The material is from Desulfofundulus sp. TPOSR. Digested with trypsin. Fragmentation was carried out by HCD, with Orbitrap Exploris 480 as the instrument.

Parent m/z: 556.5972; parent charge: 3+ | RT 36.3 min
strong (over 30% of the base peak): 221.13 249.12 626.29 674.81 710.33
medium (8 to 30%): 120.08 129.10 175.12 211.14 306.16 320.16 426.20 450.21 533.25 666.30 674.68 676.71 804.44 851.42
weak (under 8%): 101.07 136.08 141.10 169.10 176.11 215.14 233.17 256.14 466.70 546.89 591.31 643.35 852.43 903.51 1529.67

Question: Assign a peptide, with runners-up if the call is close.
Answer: TFAPWVDMEREMR, 0.99

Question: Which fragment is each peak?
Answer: 120.08 immonium F | 141.10 internal-AP-CO | 169.10 internal-AP | 175.12 y1 | 221.13 a2 | 249.12 b2 | 306.16 y2 | 320.16 b3 | 426.20 y6 2+ | 450.21 y10 3+ | 533.25 y8 2+ | 626.29 y9 2+ | 666.30 y10-NH3 2+ | 674.81 y10 2+ | 710.33 y11 2+